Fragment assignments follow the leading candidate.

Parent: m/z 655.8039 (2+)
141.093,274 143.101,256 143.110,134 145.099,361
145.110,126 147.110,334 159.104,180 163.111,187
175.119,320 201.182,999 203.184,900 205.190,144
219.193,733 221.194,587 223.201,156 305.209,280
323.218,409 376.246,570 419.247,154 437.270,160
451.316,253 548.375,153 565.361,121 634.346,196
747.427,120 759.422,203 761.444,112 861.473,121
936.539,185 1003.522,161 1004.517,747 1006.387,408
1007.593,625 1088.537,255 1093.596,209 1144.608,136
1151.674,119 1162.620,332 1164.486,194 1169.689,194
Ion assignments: 175.119: y_1 +R
Proposed peptide: [iTRAQ8plex]-NSYYGC[Carbamidomethyl]SR
Estimated confidence: 0.45
Neutral mass: 1309.593 Da

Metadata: The biological source of the sample is Penaeus vannamei. Protein cleavage by trypsin. Note that the instrument was Q Exactive HF.